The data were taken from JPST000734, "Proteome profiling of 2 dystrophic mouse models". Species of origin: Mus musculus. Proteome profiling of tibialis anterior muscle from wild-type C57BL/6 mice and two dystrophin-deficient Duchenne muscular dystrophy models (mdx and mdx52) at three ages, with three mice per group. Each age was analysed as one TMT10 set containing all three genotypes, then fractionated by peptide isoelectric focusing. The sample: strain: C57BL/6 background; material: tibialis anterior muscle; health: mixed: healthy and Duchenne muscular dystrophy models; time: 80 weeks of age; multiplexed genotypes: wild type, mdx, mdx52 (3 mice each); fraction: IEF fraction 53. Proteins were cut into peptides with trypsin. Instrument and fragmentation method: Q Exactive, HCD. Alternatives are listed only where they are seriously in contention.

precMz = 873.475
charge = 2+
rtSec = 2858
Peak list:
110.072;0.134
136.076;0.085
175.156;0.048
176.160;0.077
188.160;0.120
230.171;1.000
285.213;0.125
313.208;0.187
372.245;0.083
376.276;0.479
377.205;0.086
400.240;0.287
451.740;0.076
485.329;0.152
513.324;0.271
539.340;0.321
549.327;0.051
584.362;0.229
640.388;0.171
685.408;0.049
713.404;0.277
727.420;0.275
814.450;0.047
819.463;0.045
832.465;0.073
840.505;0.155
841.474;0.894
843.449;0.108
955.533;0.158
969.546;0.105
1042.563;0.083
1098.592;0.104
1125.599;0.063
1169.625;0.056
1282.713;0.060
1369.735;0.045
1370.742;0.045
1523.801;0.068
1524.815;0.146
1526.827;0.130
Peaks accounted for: Imm-Y at 136.076; cleaved tag at 230.171; y1 at 376.276; b1 at 377.205; b2-64 at 400.240; b3-64 at 513.324; y2 at 539.340; a3 at 549.327; b4-64 at 584.362; y3 at 640.388; b5-64 at 713.404; y4 at 727.420; y5 at 840.505; precursor-64(2+) at 841.474; b7-64 at 955.533; y6 at 969.546; b8-64 at 1042.563; y7 at 1098.592; y8 at 1169.625; y9 at 1282.713; y10 at 1369.735; y10 13C at 1370.742
Proposed sequence: (tmt)-M(ox)SLAEELSTYK(tmt) (prob. 0.99)
Formula: C71[13C]8H130N14[15N]2O25S; Calculated monoisotopic mass: 1744.9323 Da; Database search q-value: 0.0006; Source protein: Syncoilin (Sync, Q9EPM5); Protein positions: 432-442; Organism: Mus musculus; Measured neutral mass: 1744.935 Da